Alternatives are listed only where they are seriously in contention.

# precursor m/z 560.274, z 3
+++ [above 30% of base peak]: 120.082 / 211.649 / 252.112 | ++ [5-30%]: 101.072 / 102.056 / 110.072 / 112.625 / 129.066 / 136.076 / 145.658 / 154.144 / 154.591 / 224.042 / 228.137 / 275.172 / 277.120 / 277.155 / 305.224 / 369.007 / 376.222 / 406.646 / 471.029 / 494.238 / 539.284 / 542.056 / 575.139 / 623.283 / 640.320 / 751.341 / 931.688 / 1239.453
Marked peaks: 120.082 immonium F, 252.112 b2, 110.072 immonium H, 539.284 y4, 101.072 immonium Q, 751.341 b6, 494.238 b4, 376.222 y3, 136.076 immonium Y, 275.172 y2, 102.056 immonium E, 623.283 b5, 228.137 int. NL, 277.120 int. FE, 277.155 int. IY
Putative IDs:
* HNLEEQFEIYTQK (0.99)
PTMs: none | Chemical formula: C75H111N19O25 | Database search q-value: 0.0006 | Species: Bacillus subtilis | Peptide ends: one end was not made by the enzyme

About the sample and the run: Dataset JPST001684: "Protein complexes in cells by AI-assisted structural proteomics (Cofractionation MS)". Sample species: Bacillus subtilis subsp. subtilis str. 168. Experimental condition: strain: 168. The peptides result from digestion with trypsin. What were the spectra measured on? Q Exactive.